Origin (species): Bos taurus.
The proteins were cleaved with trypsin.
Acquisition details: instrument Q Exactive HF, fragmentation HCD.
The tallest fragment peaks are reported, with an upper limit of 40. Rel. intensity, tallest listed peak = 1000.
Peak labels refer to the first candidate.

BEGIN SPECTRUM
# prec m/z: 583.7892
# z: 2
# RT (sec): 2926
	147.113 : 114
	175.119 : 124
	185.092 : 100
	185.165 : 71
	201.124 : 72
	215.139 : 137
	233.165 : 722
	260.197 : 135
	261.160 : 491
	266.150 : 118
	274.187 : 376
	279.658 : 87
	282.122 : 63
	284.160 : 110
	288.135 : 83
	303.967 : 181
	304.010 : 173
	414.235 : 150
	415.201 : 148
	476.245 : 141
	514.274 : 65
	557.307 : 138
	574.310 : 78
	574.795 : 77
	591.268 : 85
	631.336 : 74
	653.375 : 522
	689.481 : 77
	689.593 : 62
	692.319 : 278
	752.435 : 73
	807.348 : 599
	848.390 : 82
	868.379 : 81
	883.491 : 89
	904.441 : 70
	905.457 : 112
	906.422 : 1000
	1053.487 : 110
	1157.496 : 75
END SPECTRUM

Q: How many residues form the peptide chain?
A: Residue count: 10.

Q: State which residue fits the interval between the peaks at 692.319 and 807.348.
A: The difference is 115.029, which corresponds to aspartate (D), residue mass 115.027.

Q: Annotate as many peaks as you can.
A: y1 +R at 175.119, y2 +V at 274.187, y4 +SD at 476.245, y5 +D at 591.268, y6 +T at 692.319, y7 +D at 807.348, y8 +V at 906.422, y9 +F at 1053.487, b2 +LF at 261.160, a2 at 233.165

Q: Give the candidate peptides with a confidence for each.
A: {"LFVDTDSDVR": "secure, 99%"}

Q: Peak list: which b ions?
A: b2.

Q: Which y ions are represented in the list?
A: y1, y2, y4, y5, y6, y7, y8 and y9.